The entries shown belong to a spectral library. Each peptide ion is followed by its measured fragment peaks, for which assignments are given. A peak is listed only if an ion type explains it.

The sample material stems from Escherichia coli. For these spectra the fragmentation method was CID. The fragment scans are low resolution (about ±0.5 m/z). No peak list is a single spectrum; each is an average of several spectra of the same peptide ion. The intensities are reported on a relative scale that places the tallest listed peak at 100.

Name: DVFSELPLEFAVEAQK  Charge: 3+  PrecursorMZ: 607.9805
{215.20, 4.3} (b2)
{346.10, 3.8} (y3)
{362.00, 3.9} (b3)
{461.30, 3.4} (y8++)
{475.10, 12.9} (y4)
{560.10, 4.7} (b5-H2O)
{566.40, 14.4} (y10++)
{574.30, 25.4} (y5)
{575.30, 6.1} (y5 isotope)
{578.00, 6.0} (b5)
{589.20, 5.8} (b10++)
{623.00, 6.0} (y11++)
{624.80, 3.4} (b11++)
{645.40, 11.9} (y6)
{673.30, 3.2} (b6-H2O)
{691.20, 9.9} (b6)
{731.20, 21.4} (y13++)
{792.40, 9.9} (y7)
{804.30, 100.0} (y14++)
{901.50, 3.7} (b8)
{921.50, 3.8} (y8)
{1030.20, 9.2} (b9)
{1031.30, 6.3} (b9 isotope)
{1131.60, 4.4} (y10)
ID confidence: 0.99

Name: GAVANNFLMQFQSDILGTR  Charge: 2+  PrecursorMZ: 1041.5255
{333.20, 33.3} (y3)
{446.30, 52.2} (y4)
{559.30, 41.1} (y5)
{657.30, 23.3} (y6-NH3 or b7-NH3)
{674.30, 36.4} (y6 or b7)
{761.30, 82.9} (y7)
{770.30, 32.9} (b8-NH3)
{889.40, 69.1} (y8)
{890.40, 25.3} (y8 isotope)
{901.30, 29.5} (b9-NH3)
{918.30, 24.1} (b9)
{928.10, 21.3} (y16++)
{1147.50, 27.4} (y10-NH3)
{1164.50, 90.0} (y10)
{1165.60, 43.5} (y10 isotope)
{1176.50, 26.7} (b11-NH3)
{1193.40, 23.9} (b11)
{1295.60, 100.0} (y11)
{1296.60, 59.3} (y11 isotope)
{1408.70, 66.2} (y12)
{1409.60, 41.0} (y12 isotope)
{1555.70, 21.2} (y13)
{1619.70, 21.2} (b15-NH3)
{1636.60, 34.0} (b15)
{1637.60, 21.0} (b15 isotope)
{1732.70, 24.1} (b16-NH3)
{1733.60, 22.5} (b16-NH3 isotope)
{1749.70, 53.4} (b16)
{1750.60, 37.6} (b16 isotope)
ID confidence: 0.99

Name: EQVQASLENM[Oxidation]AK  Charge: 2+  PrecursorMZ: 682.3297
{240.10, 7.6} (b2-H2O)
{339.20, 15.4} (b3-H2O)
{467.20, 23.6} (b4-H2O)
{479.20, 38.0} (y4)
{495.40, 15.0} (y9-H2O++)
{504.30, 10.9} (y9++)
{538.20, 58.1} (b5-H2O)
{544.90, 8.3} (y10-H2O++)
{554.00, 18.7} (y10++)
{556.30, 7.6} (b5)
{608.10, 63.8} (y5)
{609.20, 14.6} (y5 isotope)
{625.30, 8.9} (b6-H2O)
{721.30, 47.4} (y6)
{722.30, 13.2} (y6 isotope)
{738.30, 8.6} (b7-H2O)
{808.40, 100.0} (y7)
{809.40, 26.0} (y7 isotope)
{862.30, 6.8} (y8-NH3)
{867.30, 9.0} (b8-H2O)
{879.30, 77.5} (y8)
{989.50, 9.4} (y9-H2O)
{1007.40, 31.0} (y9)
{1008.40, 15.0} (y9 isotope)
{1106.50, 14.5} (y10)
{1107.60, 8.1} (y10 isotope)
{1128.50, 7.7} (b10-H2O)
ID confidence: 0.99